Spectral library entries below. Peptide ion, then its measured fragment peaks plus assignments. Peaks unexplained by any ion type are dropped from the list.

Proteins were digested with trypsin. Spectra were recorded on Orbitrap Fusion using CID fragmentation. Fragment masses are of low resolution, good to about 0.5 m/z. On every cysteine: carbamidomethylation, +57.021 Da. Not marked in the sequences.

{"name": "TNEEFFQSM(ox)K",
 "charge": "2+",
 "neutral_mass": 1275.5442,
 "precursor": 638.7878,
 "data": [[216.04, 27, "b2"], [345.09, 16, "b3"], [381.20, 34, "y3"], [457.20, 18, "b4-NH3"], [466.55, 31, "y7 2+"], [474.15, 18, "b4"], [509.28, 38, "y4"], [588.43, 37, "y9 2+"], [603.30, 21, "b5-H2O"], [621.06, 77, "b5"], [630.04, 88, "precursor-H2O 2+"], [656.23, 62, "y5"], [768.29, 22, "b6"], [803.47, 70, "y6"], [804.61, 18, "y6 isotope"], [932.41, 100, "y7"], [933.51, 69, "y7 isotope"], [1061.40, 47, "y8"], [1062.46, 23, "y8 isotope"]]}
Est. probability: 99%

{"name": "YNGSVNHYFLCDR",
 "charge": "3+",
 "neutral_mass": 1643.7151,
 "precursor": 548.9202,
 "data": [[278.13, 12, "b2"], [437.38, 4, "y6 2+"], [450.18, 8, "y3"], [563.17, 28, "y4 or y8 2+"], [612.58, 24, "y9 2+"], [684.61, 100, "y11 2+"], [710.36, 9, "y5"], [711.31, 5, "y5 isotope"], [741.64, 22, "y12 2+"]]}
Est. probability: 99%

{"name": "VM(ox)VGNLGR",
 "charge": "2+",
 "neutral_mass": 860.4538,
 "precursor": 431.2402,
 "data": [[175.16, 8, "y1"], [230.06, 9, "y4 2+ or b2-NH3"], [232.13, 4, "y2"], [247.19, 31, "b2"], [345.17, 4, "y3"], [346.14, 14, "b3"], [381.88, 21, "y7 2+"], [422.07, 14, "precursor-H2O 2+"], [516.40, 45, "y5"], [615.38, 100, "y6"], [616.38, 26, "y6 isotope"], [762.45, 3, "y7"]]}
Est. probability: 99%